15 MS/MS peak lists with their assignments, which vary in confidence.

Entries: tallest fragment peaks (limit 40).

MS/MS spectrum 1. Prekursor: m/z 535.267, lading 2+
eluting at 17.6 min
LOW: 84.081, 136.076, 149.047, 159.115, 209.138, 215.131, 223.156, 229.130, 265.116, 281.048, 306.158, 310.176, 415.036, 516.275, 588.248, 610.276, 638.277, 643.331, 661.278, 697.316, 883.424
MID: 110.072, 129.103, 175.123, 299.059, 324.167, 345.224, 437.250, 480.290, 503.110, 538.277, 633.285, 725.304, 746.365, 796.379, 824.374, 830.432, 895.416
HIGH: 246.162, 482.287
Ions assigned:
345.224	y3 +VAR
482.287	y4 +H
633.285	y5 +C[Trioxidation]
746.365	y6 +I
883.424	y7 +H
324.167	b3 +SVH
437.250	b4 +I
588.248	b5 +C[Trioxidation]
725.304	b6 +H
824.374	b7 +V
895.416	b8 +A
229.130	y2-NH3
306.158	b3-H2O
159.115	a2
697.316	a6
796.379	a7
110.072	imm. H
ID: SVHIC[Trioxidation]HVAR (probable, 90%)
Calculated mass: 1068.5135 Da; Explained intensity: 48%; Protein match: Multifunctional protein CAD (CAD, P27708); Stretches of unproven order: S1-V2

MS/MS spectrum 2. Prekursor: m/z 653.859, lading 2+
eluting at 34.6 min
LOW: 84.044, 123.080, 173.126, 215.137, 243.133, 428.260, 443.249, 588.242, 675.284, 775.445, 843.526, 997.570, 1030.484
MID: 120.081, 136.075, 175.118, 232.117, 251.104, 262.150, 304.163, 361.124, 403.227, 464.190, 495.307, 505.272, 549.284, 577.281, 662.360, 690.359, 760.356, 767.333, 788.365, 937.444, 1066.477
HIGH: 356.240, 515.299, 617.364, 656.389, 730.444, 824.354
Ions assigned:
175.118	y1 +R
304.163	y2 +E
403.227	y3 +V
617.364	y5 +TL
730.444	y6 +L
843.526	y7 +I
464.190	b4
577.281	b5 +I
690.359	b6 +L
662.360	a6
443.249	TLVE internal
84.044	imm. E-H2O
ID: VRGC[Trioxidation]ILTLVER (likely, 80%) or something else (unlikely, 20%)

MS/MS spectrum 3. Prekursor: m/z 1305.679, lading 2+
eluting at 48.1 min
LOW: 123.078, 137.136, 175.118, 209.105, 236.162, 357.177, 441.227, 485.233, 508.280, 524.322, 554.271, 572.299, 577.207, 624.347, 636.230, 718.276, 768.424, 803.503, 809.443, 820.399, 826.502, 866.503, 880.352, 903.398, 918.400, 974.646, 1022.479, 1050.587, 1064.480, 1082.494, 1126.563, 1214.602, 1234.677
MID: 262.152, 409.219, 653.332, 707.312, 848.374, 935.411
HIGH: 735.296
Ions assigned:
175.118	y1 +R
262.152	y2 +S
409.219	y3 +F
508.280	y4 +V
809.443	y7 +TSL
1050.587	y9 +LQ
485.233	b5
636.230	b6 +C[Trioxidation]
735.296	b7 +V
848.374	b8 +L
935.411	b9 +S
718.276	b7-NH3
ID: GLGQEC[Trioxidation]VLSSSPAVLALQTSLVFSR (possible, 40%) or something else (possible, 60%)

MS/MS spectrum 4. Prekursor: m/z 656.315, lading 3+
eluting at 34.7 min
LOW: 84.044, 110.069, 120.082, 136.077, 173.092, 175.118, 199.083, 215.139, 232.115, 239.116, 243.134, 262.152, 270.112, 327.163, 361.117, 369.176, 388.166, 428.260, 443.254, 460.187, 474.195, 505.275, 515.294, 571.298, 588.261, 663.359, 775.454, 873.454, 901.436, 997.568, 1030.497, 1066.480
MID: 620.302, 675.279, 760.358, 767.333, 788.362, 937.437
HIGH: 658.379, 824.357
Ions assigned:
175.118	y1 +R
767.333	y6
824.357	y7 +G
937.437	y8 +L
1066.480	y9 +E
361.117	b3 +AEC[Carbamidomethyl]
460.187	b4 +V
675.279	b6 +QS
788.362	b7 +L
901.436	b8 +L
1030.497	b9 +E
173.092	a2
873.454	a8
215.139	LE-CO internal
243.134	LE internal
388.166	C[Carbamidomethyl]VQ internal
84.044	imm. E-H2O
ID: AEC[Carbamidomethyl]VQSLLELGM[Dioxidation]DSNLR (likely, 80%) or something else (unlikely, 20%)

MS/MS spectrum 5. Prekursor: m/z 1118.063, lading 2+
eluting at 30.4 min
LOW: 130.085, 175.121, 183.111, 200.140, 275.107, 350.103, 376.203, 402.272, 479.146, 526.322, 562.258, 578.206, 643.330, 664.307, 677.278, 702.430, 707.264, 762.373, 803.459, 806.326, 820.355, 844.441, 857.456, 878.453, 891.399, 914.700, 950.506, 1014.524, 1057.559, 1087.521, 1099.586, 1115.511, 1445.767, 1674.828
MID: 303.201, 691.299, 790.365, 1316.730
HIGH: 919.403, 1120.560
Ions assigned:
303.201	y3 +GVK
402.272	y4 +V
803.459	y9
950.506	y10 +M[Oxidation]
1316.730	y14
1445.767	y15 +E
562.258	b5
691.299	b6 +E
790.365	b7 +V
919.403	b8 +E
1115.511	b10 +PV
130.085	y1-NH3
762.373	a7
350.103	M[Dioxidation]GE internal
479.146	M[Dioxidation]GEE internal
ID: VIM[Dioxidation]GEEVEPVGLM[Oxidation]TGSGVVGVK (unlikely, 35%) or something else (likely, 65%)

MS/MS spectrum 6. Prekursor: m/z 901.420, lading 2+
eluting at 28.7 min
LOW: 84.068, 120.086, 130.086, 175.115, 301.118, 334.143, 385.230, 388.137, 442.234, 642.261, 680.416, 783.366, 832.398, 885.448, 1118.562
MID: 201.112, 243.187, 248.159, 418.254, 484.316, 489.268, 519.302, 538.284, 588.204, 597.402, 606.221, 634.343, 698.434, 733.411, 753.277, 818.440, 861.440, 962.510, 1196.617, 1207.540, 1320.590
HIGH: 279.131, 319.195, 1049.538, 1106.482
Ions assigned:
248.159	y2 +TK
319.195	y3 +A
634.343	y6 +DTV
733.411	y7 +V
962.510	y9 +TQ
1049.538	y10 +S
1196.617	y11 +F
301.118	b3 +GEN
606.221	b5 +SW[Dioxidation]
753.277	b6 +F
130.086	y1-NH3
588.204	b5-H2O
ID: GENSW[Dioxidation]FSTQVDTVATK (probable, 90%)
Calculated mass: 1800.8166 Da; Explained intensity: 44%; Protein match: Amino acid transporter heavy chain SLC3A2 (SLC3A2, P08195); Stretches of unproven order: G1-N3, S4-W5, T8-Q9, D11-V13, T15-K16

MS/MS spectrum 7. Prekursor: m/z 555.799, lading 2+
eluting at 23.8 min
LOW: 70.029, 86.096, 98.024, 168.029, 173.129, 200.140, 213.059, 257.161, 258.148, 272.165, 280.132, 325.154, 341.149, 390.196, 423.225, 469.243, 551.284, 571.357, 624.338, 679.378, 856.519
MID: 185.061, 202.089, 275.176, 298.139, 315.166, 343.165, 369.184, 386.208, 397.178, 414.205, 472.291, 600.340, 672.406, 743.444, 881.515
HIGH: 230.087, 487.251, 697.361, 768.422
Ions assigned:
275.176	y2 +QK
390.196	y3 +D
487.251	y4 +P
600.340	y5 +L
768.422	y7 +AP
881.515	y8 +L
343.165	b3 +NN[Deamidated]L
414.205	b4 +A
624.338	b6 +PL
257.161	y2-H2O
258.148	y2-NH3
469.243	y4-H2O
679.378	y6-H2O
325.154	b3-H2O
397.178	b4-NH3
315.166	a3
386.208	a4
341.149	PDQ internal
423.225	PLPD internal
551.284	PLPDQ internal
86.096	imm. L/I
ID: NN[Deamidated]LAPLPDQK (likely, 80%) or N[Deamidated]NLAPLPDQK (unlikely, 20%)
The peaks do not settle the modification site.
Protein match: Ankyrin repeat domain-containing protein 55 (ANKRD55, Q3KP44)

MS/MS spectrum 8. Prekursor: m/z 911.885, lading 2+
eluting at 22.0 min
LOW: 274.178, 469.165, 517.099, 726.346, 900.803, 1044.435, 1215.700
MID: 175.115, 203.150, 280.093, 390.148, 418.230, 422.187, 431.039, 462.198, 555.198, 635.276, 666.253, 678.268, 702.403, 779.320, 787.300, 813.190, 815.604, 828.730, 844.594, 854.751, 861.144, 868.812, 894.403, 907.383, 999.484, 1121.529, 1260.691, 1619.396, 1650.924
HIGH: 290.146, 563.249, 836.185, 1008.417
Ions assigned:
175.115	y1 +R
290.146	y2 +D
462.198	y4 +GD
563.249	y5 +T
678.268	y6 +D
779.320	y7 +T
907.383	y8 +Q
1008.417	y9 +T
1121.529	y10 +L
280.093	b2 +C[Trioxidation]K
555.198	b4 +QM[Oxidation]
1044.435	b8
390.148	b3-H2O
ID: C[Trioxidation]KQM[Oxidation]FLTQTDTGDDR (probable, 90%)
Calculated mass: 1821.7509 Da; Explained intensity: 45%; Protein match: DNA-dependent protein kinase catalytic subunit (PRKDC, P78527); Stretches of unproven order: C1-K2, Q3-M4, G12-D13

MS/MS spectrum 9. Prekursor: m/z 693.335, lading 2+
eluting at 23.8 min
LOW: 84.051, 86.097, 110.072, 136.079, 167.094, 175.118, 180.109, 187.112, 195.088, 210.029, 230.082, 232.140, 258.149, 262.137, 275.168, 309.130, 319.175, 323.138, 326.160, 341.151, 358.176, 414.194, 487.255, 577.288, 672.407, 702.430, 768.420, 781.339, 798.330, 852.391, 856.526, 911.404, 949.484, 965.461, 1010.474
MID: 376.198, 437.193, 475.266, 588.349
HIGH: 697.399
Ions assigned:
175.118	y1 +R
232.140	y2 +G
319.175	y3 +S
376.198	y4 +G
475.266	y5 +V
588.349	y6 +L
949.484	y9 +PC[Trioxidation]L
195.088	b2 +GH
309.130	b3 +N
437.193	b4 +Q
798.330	b7 +PC[Trioxidation]L
911.404	b8 +L
1010.474	b9 +V
358.176	y4-H2O
167.094	a2
86.097	imm. L/I
110.072	imm. H
ID: GHNQPC[Trioxidation]LLVGSGR (probable, 85%) or something else (unlikely, 15%)
Calculated mass: 1384.6517 Da; Explained intensity: 51%; Protein match: Multifunctional protein CAD (CAD, P27708); Stretches of unproven order: G1-H2, P5-L7

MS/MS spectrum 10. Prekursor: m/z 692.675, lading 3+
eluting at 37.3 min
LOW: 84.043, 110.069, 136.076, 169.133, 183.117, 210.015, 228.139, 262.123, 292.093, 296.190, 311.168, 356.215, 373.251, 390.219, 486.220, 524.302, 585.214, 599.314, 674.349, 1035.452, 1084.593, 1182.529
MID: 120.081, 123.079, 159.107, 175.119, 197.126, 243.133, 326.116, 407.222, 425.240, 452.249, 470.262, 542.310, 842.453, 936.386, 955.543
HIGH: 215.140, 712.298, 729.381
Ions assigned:
175.119	y1 +R
326.116	y2 +C[Trioxidation]
712.298	y6
936.386	y8 +SH
1035.452	y9 +V
1182.529	y10 +F
243.133	b2 +EL
356.215	b3 +L
470.262	b4 +N
452.249	b4-H2O
674.349	b12-NH3^2
215.140	a2
425.240	PVVE internal
110.069	imm. H
120.081	imm. F
ID: ELLNPVVEFVSHPSTTC[Trioxidation]R (probable, 85%) or something else (unlikely, 15%)
Calculated mass: 2074.9994 Da; Explained intensity: 50%; Protein match: DNA-dependent protein kinase catalytic subunit (PRKDC, P78527); Stretches of unproven order: E1-L2, P5-E8, S11-H12, P13-T16

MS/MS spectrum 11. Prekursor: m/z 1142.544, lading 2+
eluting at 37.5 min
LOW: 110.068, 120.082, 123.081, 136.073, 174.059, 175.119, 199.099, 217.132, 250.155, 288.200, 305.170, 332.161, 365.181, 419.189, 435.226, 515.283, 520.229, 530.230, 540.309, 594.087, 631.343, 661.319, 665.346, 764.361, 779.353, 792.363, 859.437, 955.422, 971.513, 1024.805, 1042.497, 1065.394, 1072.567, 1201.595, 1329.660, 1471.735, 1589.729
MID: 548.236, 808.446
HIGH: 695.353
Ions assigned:
175.119	y1 +R
288.200	y2 +I
695.353	y5 +PYM[Oxidation]
808.446	y6 +L
971.513	y7 +Y
1072.567	y8 +T
1201.595	y9 +E
1329.660	y10 +Q
332.161	b2 +IW[Dioxidation]
419.189	b3 +S
548.236	b4 +E
792.363	b6 +PF
955.422	b7 +Y
1589.729	b12
530.230	b4-H2O
764.361	a6
120.082	imm. F
136.073	imm. Y
ID: IW[Dioxidation]SEPFYQETYLPYM[Oxidation]IR (probable, 85%) or something else (unlikely, 15%)
Calculated mass: 2283.0558 Da; Explained intensity: 71%; Protein match: DNA-dependent protein kinase catalytic subunit (PRKDC, P78527); Stretches of unproven order: I1-W2, P5-F6, P13-M15

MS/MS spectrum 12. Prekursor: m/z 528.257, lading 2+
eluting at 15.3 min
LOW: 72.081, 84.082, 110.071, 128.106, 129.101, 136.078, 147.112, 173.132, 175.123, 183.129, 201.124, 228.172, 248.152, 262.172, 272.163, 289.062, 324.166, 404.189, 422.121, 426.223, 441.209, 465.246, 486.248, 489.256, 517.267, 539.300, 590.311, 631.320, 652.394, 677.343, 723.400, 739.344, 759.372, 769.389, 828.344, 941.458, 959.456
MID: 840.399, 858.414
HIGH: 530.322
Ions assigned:
147.112	y1 +K
590.311	y5
677.343	y6 +S
828.344	y7 +C[Trioxidation]
228.172	b2 +KV
129.101	y1-H2O
72.081	imm. V
ID: KVC[Trioxidation]STNDLK (possible, 40%) or something else (possible, 60%)

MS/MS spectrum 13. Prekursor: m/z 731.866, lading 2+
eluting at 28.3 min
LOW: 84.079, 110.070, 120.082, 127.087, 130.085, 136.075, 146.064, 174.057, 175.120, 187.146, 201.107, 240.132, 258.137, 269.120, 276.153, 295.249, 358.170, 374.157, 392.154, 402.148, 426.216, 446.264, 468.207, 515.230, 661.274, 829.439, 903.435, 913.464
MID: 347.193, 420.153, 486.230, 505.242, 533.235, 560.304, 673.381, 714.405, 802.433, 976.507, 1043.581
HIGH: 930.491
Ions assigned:
276.153	y2 +EK
347.193	y3 +A
446.264	y4 +V
560.304	y5 +N
673.381	y6 +I
802.433	y7 +E
930.491	y8 +Q
1043.581	y9 +I
420.153	b4
533.235	b5 +I
903.435	b8 +QEI
130.085	y1-NH3
913.464	y8-NH3
402.148	b4-H2O
515.230	b5-H2O
505.242	a5
ID: GGSW[Dioxidation]IQEINVAEK (probable, 85%) or something else (unlikely, 15%)
Calculated mass: 1461.7100 Da; Explained intensity: 63%; Protein match: DNA-dependent protein kinase catalytic subunit (PRKDC, P78527); Stretches of unproven order: G1-W4, E12-K13

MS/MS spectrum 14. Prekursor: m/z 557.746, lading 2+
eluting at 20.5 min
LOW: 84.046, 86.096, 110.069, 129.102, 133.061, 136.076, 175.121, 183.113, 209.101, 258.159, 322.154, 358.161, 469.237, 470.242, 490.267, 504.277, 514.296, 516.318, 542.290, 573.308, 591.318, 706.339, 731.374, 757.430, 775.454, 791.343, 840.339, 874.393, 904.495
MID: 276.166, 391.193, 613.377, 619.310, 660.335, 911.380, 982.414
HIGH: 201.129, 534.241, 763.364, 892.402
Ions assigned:
175.121	y1 +R
322.154	y2 +M[Oxidation]
534.241	y4 +PD
209.101	b2 +HA
84.046	imm. E-H2O
110.069	imm. H
ID: HAATAEPDM[Oxidation]R (possible, 40%) or something else (possible, 60%)

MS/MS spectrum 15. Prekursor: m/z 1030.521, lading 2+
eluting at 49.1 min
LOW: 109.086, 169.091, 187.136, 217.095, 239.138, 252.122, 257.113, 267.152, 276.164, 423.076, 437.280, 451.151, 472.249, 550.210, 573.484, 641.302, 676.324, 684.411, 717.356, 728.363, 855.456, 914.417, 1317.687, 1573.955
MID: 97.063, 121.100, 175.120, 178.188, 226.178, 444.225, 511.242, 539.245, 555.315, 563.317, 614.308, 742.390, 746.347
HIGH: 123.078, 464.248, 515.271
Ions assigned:
175.120	y1 +R
276.164	y2 +T
464.248	y4 +ST
563.317	y5 +V
451.151	b4
ID: C[Trioxidation]DAIVDLIHDIQIVSTTR (unlikely, 35%) or something else (likely, 65%)

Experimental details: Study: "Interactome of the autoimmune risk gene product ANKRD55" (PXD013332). Biological source: Homo sapiens. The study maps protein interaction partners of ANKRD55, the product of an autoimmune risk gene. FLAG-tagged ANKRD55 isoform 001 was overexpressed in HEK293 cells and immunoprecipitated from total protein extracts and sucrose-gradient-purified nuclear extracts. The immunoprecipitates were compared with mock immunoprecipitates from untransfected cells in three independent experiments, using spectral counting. The sample: strain: HEK293; material: cells; genotype: overexpression of FLAG-ANKRD55 isoform 001; extract: total protein extract, FLAG immunoprecipitate; method: nanoLC-MS/MS, LTQ Orbitrap XL, DDA CID. Digestion protease: trypsin. Fragment ions were generated by CID.